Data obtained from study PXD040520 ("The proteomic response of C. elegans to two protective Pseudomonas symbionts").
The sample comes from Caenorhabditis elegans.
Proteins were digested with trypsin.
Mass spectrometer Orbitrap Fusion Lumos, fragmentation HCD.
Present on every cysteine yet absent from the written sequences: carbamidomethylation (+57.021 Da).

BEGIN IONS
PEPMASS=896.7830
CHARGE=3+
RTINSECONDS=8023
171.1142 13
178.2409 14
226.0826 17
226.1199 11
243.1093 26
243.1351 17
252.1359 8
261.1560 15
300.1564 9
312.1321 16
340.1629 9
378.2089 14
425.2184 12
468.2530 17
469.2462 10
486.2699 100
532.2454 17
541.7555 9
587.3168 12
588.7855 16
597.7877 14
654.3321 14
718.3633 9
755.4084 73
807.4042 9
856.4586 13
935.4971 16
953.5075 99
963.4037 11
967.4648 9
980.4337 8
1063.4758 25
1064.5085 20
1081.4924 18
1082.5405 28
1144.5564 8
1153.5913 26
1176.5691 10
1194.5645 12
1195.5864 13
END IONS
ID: NQSITSGYETILEVAEPTPATPQNK (0.99)
Modified residues: none | Chemical formula: C116H186N30O43 | Precursor mass error: -0.7 ppm | Share of listed intensity explained: 80% | Backbone bonds with an ion: 12 of 24 | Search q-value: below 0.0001 | From protein: NADH dehydrogenase [ubiquinone] iron-sulfur protein 3, mitochondrial (nuo-2, Q86NC2) | Protein positions: 244-268 | Taxon: Caenorhabditis elegans | Precursor neutral mass: 2687.327 Da | Order not shown by the fragments: N1-Q2, S3-E9, L12-V14, P19-A20, P22-Q23, N24-K25
Peak identities:
486.2699 → y4+
953.5075 → y9+
755.4084 → y7+
1082.5405 → y10+
1153.5913 → y11+
243.1093 → b2+
1063.4758 → b10-H2O+
1081.4924 → b10+
468.2530 → y9-H2O++
226.0826 → b2-NH3+
243.1351 → internal-LE
312.1321 → b3-H2O+
935.4971 → y9-H2O+
261.1560 → y2+
378.2089 → y7++
856.4586 → y8+
171.1142 → internal-VA
587.3168 → y5+
425.2184 → b4-H2O+
1194.5645 → b11+
226.1199 → internal-PQ
963.4037 → b9-NH3+
469.2462 → y4-NH3+
1176.5691 → b11-H2O+
300.1564 → internal-EVA
340.1629 → internal-PQN
980.4337 → b9+